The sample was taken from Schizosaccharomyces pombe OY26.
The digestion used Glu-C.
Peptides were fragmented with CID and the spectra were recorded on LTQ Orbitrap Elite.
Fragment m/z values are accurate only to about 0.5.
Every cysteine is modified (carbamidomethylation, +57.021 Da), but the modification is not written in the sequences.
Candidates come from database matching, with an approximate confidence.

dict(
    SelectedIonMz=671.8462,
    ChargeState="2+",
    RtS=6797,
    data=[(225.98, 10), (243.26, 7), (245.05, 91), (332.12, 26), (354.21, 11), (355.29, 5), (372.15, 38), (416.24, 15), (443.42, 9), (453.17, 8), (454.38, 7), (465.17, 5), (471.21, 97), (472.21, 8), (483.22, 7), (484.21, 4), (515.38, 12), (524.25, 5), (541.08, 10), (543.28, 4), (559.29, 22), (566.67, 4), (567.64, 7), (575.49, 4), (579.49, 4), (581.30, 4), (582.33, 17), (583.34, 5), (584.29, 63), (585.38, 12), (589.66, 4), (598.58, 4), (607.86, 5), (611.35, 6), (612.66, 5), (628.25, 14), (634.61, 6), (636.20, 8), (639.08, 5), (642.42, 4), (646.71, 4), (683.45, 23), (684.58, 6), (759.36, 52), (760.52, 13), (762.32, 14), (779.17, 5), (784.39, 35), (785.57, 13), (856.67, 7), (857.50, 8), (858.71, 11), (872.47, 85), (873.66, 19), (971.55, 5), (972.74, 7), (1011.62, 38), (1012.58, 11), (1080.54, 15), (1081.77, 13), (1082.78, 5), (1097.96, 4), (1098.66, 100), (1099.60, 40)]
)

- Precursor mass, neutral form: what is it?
  The value is 1341.678 Da, the product of (m/z − 1.00728) and 2.

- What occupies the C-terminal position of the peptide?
  Residue: glutamate (E).

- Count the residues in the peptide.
  The peptide is 12 residues long.

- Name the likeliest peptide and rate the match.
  {"(+42.01)-SNQVIVTNISPE": "very high"}

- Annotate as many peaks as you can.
  y2 = 245.05, y3 = 332.12, y5 = 559.29, y7 = 759.36, y8 = 872.47, y9 = 971.55, y10 = 1099.60, b3 = 372.15, b4 = 471.21, b5 = 584.29, b6 = 683.45, b7 = 784.39, b9 = 1011.62, b10 = 1098.66, b2-H2O = 225.98, b3-H2O = 354.21, b4-H2O = 453.17, b10-H2O = 1080.54, b4 13C = 472.21, b5 13C = 585.38, b6 13C = 684.58, y7 13C = 760.52, b7 13C = 785.57, y8 13C = 873.66, b9 13C = 1012.58